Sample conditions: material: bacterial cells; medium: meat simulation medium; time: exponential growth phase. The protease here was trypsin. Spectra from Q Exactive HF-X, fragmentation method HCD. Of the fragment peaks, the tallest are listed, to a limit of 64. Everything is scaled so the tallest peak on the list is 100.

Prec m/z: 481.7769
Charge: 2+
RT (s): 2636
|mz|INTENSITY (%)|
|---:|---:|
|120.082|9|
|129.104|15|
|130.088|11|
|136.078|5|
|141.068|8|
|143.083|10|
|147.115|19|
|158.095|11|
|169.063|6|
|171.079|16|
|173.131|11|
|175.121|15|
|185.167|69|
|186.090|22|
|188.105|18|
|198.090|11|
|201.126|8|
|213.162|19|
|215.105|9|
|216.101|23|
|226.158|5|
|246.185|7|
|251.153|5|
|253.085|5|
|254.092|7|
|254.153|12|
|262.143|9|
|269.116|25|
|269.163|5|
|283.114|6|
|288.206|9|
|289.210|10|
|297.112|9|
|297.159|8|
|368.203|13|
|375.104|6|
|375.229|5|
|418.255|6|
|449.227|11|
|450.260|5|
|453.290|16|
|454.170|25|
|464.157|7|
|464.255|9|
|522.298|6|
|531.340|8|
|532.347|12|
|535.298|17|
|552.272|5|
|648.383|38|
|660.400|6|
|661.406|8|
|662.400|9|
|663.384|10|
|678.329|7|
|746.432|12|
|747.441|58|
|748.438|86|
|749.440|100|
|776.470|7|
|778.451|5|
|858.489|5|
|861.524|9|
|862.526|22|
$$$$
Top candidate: NTVLSAMVK
Chance of being right: 99%
PTMs: none; Calculated mass: 961.5267 Da; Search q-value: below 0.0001
Interpreted peaks: 648.383 -> y6, 216.101 -> b2, 147.115 -> y1, 188.105 -> a2, 535.298 -> y5, 129.104 -> y1-H2O, 130.088 -> y1-NH3, 198.090 -> b2-H2O, 297.159 -> b3-H2O, 246.185 -> y2